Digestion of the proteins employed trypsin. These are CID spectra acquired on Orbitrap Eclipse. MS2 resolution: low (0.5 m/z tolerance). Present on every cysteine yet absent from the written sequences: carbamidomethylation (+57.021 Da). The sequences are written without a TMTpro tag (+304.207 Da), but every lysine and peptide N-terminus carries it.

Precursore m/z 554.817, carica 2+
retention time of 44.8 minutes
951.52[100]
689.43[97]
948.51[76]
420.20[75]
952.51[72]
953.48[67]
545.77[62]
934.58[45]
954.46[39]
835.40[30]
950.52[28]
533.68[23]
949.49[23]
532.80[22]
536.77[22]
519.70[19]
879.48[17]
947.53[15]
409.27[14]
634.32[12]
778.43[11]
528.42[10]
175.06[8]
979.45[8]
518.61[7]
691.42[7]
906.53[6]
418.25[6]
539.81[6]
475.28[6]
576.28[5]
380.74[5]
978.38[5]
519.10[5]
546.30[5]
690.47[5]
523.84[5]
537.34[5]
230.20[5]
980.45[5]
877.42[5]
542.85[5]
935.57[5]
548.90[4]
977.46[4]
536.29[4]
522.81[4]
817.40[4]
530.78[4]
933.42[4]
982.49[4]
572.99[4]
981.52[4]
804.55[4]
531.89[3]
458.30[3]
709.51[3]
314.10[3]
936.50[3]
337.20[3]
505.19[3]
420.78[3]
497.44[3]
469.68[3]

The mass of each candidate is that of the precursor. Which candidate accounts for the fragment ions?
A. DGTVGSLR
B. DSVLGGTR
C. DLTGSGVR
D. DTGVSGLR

C, namely DLTGSGVR.

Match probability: 0.99
Fragment matches: y1 at 175.06; y4 at 418.25; y5 at 475.28; y6 at 576.28; y7 at 689.43; b1 at 420.20; b3 at 634.32; b4 at 691.42; b5 at 778.43; b6 at 835.40; b7 at 934.58; y3-NH3 at 314.10; y5-NH3 at 458.30; b6-H2O at 817.40; a7 at 906.53; prec-H2O^2 at 545.77; y7+i at 690.47; b7+i at 935.57